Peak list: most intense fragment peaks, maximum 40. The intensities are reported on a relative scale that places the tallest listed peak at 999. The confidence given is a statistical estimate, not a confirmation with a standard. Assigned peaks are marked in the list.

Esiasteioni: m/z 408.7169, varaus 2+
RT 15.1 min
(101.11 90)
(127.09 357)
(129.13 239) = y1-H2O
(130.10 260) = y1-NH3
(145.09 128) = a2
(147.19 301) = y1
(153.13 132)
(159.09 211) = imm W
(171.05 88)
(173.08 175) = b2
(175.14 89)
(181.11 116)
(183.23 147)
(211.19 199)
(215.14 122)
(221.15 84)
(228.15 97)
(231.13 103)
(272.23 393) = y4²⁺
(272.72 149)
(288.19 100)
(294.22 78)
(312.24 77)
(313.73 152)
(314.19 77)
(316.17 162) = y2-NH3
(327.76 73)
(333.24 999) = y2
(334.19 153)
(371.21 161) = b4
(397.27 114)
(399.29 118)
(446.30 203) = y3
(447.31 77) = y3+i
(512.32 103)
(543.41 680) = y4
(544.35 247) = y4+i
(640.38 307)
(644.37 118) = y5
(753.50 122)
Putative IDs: {"GDTPIWK": 0.99}
PTMs: none; Error: +1.8 ppm; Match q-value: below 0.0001; Source protein: Uncharacterized protein (Nmar_0478, A9A188); Location: 336-342; Protein's organism: Nitrosopumilus maritimus; Neutral mass: 815.419 Da; Residues the ladder does not order: G1-D2

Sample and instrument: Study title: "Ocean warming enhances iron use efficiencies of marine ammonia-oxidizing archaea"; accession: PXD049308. The sample was taken from Nitrosopumilus maritimus SCM1. The sample: strain: SCM1; material: whole cells; medium: trace metal clean medium with 1 mM ammonia. Proteins were subjected to digestion with trypsin. Acquisition was done on Orbitrap Fusion. Low-resolution MS/MS; allow 0.5 m/z on fragment masses.